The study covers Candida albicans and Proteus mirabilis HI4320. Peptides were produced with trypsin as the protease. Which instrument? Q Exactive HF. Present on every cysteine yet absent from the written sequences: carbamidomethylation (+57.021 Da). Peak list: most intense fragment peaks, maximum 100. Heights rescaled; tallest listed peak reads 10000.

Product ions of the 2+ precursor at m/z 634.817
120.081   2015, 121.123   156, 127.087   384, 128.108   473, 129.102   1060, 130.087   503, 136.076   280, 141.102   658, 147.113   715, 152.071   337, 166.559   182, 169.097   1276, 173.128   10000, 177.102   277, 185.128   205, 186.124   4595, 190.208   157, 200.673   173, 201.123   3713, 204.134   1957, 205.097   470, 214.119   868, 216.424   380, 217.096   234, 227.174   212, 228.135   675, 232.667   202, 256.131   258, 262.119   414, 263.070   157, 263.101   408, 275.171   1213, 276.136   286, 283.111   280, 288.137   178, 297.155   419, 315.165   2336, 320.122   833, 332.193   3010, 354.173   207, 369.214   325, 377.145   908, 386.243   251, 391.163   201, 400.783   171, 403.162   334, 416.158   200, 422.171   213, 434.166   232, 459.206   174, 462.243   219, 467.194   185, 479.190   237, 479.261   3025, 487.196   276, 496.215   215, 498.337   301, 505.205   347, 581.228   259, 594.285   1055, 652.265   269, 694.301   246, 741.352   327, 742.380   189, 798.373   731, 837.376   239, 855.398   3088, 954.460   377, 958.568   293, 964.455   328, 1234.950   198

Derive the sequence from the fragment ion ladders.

The precursor appears at m/z 634.817 with charge 2+; its neutral mass is 1267.619 Da.

Take water plus a proton (19.018) as the start and read the y series from the C-terminus:
y1 147.113: +128.095 = K
y2 204.134: +57.021 = G
y3 275.171: +71.037 = A
y4 332.193: +57.022 = G
y5 479.261: +147.068 = F
y6 594.285: +115.024 = D
y7 741.352: +147.067 = F
y8 798.373: +57.021 = G
y9 855.398: +57.025 = G
y10 954.460: +99.062 = V
Mass difference, last y ion to MH+: 314.17 = possibly K + W (order not shown)

The b-ion series, read from the N-terminus, with a start of 1.007 (one proton):
b2 201.123: +200.116 = possibly L/I + S, or T + V (order not shown)
b3 315.165: +114.042 = N

So far the sequence reads [200.116 Da]NVGGFDFGAGK, with masses in place of the unread parts.

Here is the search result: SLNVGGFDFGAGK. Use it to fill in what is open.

- SL: calculated 200.116, observed 200.116
Whole peptide: calculated 1267.620 Da, measured 1267.619.

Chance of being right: 0.99
Assigned peaks:
mz,ion
173.128,a2
186.124,y2-H2O
201.123,b2
855.398,y9
479.261,y5
332.193,y4
315.165,b3
120.081,F immonium
204.134,y2
275.171,y3
129.102,y1-H2O
594.285,y6
377.145,internal-GGFD
214.119,internal-NV
320.122,internal-GFD
798.373,y8
147.113,y1
228.135,internal-LN
130.087,y1-NH3
205.097,internal-GF
297.155,b3-H2O
262.119,internal-GGF
263.101,internal-FD
954.460,y10
741.352,y7
276.136,internal-FGA
177.102,internal-GF-CO
391.163,internal-DFGA
467.194,internal-GFDF